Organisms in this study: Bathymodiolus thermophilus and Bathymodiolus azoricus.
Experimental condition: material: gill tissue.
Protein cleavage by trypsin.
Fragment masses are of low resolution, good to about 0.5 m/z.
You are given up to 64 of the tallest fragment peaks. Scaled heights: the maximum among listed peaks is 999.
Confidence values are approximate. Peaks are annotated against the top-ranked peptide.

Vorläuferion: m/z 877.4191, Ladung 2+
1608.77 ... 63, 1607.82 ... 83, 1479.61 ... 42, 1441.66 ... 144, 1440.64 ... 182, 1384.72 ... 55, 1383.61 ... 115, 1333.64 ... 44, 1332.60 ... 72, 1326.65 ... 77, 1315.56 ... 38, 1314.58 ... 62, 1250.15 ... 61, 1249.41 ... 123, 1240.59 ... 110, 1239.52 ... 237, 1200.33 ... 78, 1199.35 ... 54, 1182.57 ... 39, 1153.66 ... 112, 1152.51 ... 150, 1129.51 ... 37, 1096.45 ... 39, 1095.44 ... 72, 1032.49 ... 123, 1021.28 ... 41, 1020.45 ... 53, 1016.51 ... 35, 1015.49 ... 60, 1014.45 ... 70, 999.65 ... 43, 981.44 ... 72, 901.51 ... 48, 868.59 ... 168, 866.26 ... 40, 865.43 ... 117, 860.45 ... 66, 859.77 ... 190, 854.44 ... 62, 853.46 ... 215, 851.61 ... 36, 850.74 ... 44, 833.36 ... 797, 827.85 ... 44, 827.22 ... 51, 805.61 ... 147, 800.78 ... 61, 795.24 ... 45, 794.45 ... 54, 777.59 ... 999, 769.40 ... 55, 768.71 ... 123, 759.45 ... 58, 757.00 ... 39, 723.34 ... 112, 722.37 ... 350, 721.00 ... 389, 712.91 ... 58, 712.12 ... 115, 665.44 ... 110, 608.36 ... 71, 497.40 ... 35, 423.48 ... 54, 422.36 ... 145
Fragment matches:
| m/z | ion |
|---|---|
| 422.36 | y3 +FQK |
| 608.36 | y4 +W |
| 665.44 | y5 +G |
| 722.37 | y6 +G |
| 853.46 | y7 +M |
| 981.44 | y8 +Q |
| 1095.44 | y9 +N |
| 1152.51 | y10 +G |
| 1239.52 | y11 +S |
| 1326.65 | y12 +S |
| 1383.61 | y13 +G |
| 1440.64 | y14 +G |
| 721.00 | y14 2+ |
| 777.59 | y15 2+ +I |
| 901.51 | b10 |
| 1032.49 | b11 +M |
| 1332.60 | b14 +GGW |
| 1479.61 | b15 +F |
| 1607.82 | b16 +Q |
| 497.40 | b6-H2O |
| 1014.45 | b11-H2O |
| 1129.51 | b13-NH3 |
| 1314.58 | b14-H2O |
| 868.59 | precursor-H2O 2+ |
| 423.48 | y3 13C |
| 723.34 | y6 13C |
| 854.44 | y7 13C |
| 1096.45 | y9 13C |
| 1153.66 | y10 13C |
| 1240.59 | y11 13C |
| 1333.64 | b14 13C |
| 1384.72 | y13 13C |
| 1441.66 | y14 13C |
| 1608.77 | b16 13C |
Peptide call: SIIGGSSGNQMGGWFQK, secure, 99%
PTMs: none | Calculated monoisotopic mass: 1752.8254 Da | Mass error: -1.0 ppm | Explained intensity: 63% | Backbone bonds with an ion: 15 of 16